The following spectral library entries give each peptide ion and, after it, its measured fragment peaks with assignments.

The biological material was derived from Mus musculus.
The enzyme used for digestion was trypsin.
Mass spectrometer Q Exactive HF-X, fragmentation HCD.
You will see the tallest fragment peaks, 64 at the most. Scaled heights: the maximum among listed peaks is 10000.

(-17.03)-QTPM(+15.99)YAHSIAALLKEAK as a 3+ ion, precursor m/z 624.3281
1043.64,2180 [y_10] / 851.42,2507 / 850.43,2812 / 843.52,4526 [y_8] / 826.54,2612 / 772.48,3938 [y_7] /
713.88,2271 / 707.91,2717 [y_13^2] / 701.45,2659 [y_6] / 588.37,3743 [y_5] / 553.63,4604 [y_15^3] / 411.09,2258 /
410.33,1938 / 394.69,4502 / 369.12,3513 / 352.15,2576 / 308.63,2372 / 299.06,2795 /
295.10,4448 / 281.51,2068 / 240.10,2783 / 239.10,9639 / 225.04,4124 / 218.15,3635 [y_2] /
217.53,2681 / 217.50,4016 / 217.48,6245 / 216.34,7417 / 216.31,3308 / 171.11,1821 /
167.06,2489 / 152.35,1874 / 147.11,2727 [y_1] / 136.08,2500 [immonium Y] / 130.09,1827 [y_1-NH3] / 129.10,10000 [y_1-H2O]
ID confidence: confident

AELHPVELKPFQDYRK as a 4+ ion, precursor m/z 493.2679
1081.56,1083 / 1054.55,1204 / 1037.59,1210 / 955.48,1410 / 953.48,10000 [y_7] / 869.51,4478 /
856.43,1393 [y_6] / 825.38,1685 / 776.40,1217 [b_7] / 773.43,1117 / 772.46,2325 / 760.42,9971 [y_12^2] /
711.88,1141 / 709.36,1727 [y_5] / 701.42,1538 / 696.87,1963 / 696.37,1501 / 694.26,1365 /
662.36,1729 [y_10^2] / 650.23,1687 / 628.01,1418 / 627.67,1160 / 581.30,1515 [y_4] / 572.37,1171 /
567.35,2097 [internal-PVELK] / 554.82,1252 / 552.97,1770 [y_13^3] / 550.25,1851 / 536.24,1482 / 527.28,1125 /
519.30,2947 / 507.28,2012 [y_12^3] / 499.29,5322 / 477.24,3823 [y_7^2] / 466.28,4297 [y_3] / 466.20,1176 /
444.28,2452 / 439.26,2191 [internal-PVEL] / 435.26,5737 / 426.24,2267 / 402.24,2617 / 380.19,3652 [internal-ELH] /
362.18,2240 [internal-ELH-H2O] / 343.23,3206 / 338.18,1326 / 326.17,4165 [internal-PVE] / 276.10,1097 / 251.15,7383 /
240.13,3159 / 234.12,2520 / 223.16,2074 / 217.13,1082 / 215.14,1626 / 201.09,2527 [b_2] /
197.13,2942 / 187.14,1342 / 173.09,5630 [a_2] / 169.13,3000 / 169.10,4644 / 166.06,2178 /
155.08,2688 / 147.11,4080 [y_1] / 141.10,3691 / 136.08,1490 [immonium Y]
ID confidence: confident